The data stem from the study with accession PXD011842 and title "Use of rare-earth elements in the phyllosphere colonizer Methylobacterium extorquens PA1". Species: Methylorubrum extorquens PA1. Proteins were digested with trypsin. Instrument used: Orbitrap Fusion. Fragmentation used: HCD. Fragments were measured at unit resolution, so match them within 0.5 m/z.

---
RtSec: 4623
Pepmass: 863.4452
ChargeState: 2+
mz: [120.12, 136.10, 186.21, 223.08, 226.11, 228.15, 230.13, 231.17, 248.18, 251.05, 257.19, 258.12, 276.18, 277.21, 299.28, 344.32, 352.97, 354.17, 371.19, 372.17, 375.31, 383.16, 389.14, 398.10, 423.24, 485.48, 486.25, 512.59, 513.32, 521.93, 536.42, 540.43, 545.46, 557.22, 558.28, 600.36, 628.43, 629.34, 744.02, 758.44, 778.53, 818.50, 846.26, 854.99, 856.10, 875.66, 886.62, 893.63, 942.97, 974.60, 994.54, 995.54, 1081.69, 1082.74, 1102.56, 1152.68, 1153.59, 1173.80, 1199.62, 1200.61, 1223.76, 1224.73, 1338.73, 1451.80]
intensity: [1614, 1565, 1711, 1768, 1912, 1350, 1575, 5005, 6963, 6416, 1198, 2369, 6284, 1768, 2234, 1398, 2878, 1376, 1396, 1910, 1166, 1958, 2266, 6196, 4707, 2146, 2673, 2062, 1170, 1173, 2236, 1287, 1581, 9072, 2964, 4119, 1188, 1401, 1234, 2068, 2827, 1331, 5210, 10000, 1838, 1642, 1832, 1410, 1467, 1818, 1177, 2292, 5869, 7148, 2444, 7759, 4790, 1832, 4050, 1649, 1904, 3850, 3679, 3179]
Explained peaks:
mz,ion
423.24,y3
536.42,y4
778.53,y6
893.63,y7
994.54,y8
1081.69,y9
1152.68,y10
1223.76,y11
389.14,b3
371.19,b3-H2O
372.17,b3-NH3
486.25,b4-NH3
628.43,b6-NH3
248.18,a2
258.12,b2-H2O or y2-H2O
276.18,y2 or b2
120.12,immonium F
1153.59,y10 M+1
Best hit: QFLNAASTDEIIFTR, confident, 99%
Modifications: none
Calculated monoisotopic mass: 1724.8733 Da
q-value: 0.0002